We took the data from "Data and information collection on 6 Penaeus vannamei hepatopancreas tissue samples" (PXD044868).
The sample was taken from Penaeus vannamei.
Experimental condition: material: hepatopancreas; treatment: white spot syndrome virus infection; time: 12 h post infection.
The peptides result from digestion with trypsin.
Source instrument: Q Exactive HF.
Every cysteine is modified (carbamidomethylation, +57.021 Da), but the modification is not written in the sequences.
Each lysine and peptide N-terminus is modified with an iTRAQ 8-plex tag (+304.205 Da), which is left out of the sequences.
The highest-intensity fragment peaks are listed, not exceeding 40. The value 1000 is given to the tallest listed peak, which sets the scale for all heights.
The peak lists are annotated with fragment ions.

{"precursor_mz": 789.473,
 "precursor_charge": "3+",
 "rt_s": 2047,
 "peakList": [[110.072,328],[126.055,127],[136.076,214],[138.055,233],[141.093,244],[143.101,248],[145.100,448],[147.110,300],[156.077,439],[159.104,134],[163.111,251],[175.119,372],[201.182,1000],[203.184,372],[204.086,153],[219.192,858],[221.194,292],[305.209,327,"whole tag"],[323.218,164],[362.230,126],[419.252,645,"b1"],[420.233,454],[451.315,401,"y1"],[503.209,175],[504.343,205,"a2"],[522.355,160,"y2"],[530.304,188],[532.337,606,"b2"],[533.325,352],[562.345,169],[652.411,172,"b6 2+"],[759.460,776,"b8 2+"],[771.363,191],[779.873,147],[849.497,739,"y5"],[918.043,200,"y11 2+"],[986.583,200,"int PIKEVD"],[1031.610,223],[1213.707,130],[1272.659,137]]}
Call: NIPIKEVDPTEAK, probability 99%
Chemical formula: C85[13C]21H180N25[15N]3O31
Theoretical neutral mass: 2365.3985 Da
Share of listed intensity explained: 34%
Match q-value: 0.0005
Specificity: one end was not made by the enzyme